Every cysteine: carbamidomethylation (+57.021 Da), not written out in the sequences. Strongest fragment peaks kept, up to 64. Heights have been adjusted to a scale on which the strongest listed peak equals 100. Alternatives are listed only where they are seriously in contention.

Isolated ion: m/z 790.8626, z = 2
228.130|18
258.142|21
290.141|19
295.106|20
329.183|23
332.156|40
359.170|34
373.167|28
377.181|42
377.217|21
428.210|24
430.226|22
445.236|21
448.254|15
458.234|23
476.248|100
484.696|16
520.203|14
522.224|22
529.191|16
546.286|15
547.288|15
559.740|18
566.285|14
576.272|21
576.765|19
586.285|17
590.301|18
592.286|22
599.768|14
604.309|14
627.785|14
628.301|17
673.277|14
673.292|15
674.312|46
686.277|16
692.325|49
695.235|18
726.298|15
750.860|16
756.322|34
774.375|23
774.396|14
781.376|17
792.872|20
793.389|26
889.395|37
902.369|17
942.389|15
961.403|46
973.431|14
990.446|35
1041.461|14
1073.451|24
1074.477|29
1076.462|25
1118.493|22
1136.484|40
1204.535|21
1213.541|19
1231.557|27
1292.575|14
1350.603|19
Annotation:
m/z 332.156: y3 +NAQ
m/z 445.236: y4 +I
m/z 546.286: y5 +T
m/z 774.375: y8 +GNG
m/z 889.395: y9 +D
m/z 990.446: y10 +T
m/z 1204.535: y12 +VD
m/z 377.181: b4
m/z 476.248: b5 +V
m/z 692.325: b7 +DT
m/z 1136.484: b12
m/z 428.210: y4-17
m/z 586.285: y6-17
m/z 973.431: y10-17
m/z 359.170: b4-18
m/z 458.234: b5-18
m/z 674.312: b7-18
m/z 1231.557: b13-18
m/z 448.254: a5
m/z 258.142: int. SAV
m/z 329.183: int. TIN
Best match: AFSAVDTDGNGTINAQ
Assignment confidence: very high, 99%
Modifications: none
Molecular formula: C65H101N19O27
Calculated monoisotopic mass: 1579.7114 Da
Backbone bonds with an ion: 8 of 15
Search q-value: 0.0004
Source protein: Calmodulin-like protein 5 (CALML5, Q9NZT1)
Protein positions: 16-31
Organism: Homo sapiens
Measured neutral mass: 1579.711 Da
Termini: one end was not made by the enzyme
Residues the ladder does not order: A1-A4, G9-G11, N14-Q16

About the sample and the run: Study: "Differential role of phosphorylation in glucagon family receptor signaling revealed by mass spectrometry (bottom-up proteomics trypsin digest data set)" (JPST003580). Organism of origin: Homo sapiens. Recorded for this sample: strain: FreeStyle 293-F; material: cells; treatment: glucagon (1-29); dose: 1 µM; time: 10 min. Digest: trypsin.